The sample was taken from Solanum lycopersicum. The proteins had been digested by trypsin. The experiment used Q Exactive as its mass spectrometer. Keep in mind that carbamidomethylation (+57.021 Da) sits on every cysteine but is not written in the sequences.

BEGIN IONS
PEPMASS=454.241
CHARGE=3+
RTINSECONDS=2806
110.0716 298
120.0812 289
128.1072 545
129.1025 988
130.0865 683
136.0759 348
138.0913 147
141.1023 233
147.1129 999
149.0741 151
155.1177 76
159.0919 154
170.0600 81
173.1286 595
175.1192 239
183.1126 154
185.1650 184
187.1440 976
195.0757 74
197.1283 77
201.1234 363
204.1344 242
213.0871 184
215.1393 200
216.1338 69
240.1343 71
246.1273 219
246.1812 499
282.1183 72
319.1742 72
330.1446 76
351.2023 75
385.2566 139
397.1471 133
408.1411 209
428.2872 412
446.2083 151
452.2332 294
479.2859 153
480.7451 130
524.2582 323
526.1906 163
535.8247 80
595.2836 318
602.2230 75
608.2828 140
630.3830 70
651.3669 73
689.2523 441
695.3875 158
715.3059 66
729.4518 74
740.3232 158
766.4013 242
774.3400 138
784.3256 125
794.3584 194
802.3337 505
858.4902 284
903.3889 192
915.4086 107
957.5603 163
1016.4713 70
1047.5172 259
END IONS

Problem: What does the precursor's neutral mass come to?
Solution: In daltons, 1359.701, from (m/z − 1.00728) × 3.

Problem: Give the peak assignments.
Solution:
110.0716	Imm-H
129.1025	y1-18
130.0865	y1-17
136.0759	Imm-Y
147.1129	y1
173.1286	a2
183.1126	b2-18
201.1234	b2
246.1812	y2
282.1183	internal SGH
397.1471	internal SGHD
408.1411	internal DEY
452.2332	y7(2+)
480.7451	y8(2+)
524.2582	y9(2+)
651.3669	y5
766.4013	y6
1047.5172	y9

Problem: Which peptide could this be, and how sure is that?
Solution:
1. VTLSGHDEYIVK (0.99)